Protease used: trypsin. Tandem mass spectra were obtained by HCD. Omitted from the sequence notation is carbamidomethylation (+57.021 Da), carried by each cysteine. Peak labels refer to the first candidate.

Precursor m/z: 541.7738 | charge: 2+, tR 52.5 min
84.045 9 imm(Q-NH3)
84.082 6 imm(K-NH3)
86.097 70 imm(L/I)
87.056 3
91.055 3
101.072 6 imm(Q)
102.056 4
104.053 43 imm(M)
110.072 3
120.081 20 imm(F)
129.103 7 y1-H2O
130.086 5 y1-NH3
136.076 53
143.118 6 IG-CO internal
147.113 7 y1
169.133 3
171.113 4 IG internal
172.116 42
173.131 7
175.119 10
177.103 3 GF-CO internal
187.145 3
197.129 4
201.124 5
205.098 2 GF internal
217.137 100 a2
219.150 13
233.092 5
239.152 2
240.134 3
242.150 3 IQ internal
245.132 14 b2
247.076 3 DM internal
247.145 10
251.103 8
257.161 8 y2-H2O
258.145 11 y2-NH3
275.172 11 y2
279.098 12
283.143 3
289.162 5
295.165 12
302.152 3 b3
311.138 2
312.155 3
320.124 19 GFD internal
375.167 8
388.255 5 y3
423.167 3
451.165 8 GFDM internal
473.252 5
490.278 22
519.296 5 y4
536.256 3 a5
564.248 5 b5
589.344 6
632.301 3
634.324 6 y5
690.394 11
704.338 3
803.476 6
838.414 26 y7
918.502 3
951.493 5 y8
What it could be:
1) MIGFDMIQK, probability 99%
Modifications: none | Formula: C48H79N11O13S2 | Error: +2.8 ppm | Share of listed intensity explained: 59% | Measured neutral mass: 1081.533 Da | Stretches of unproven order: none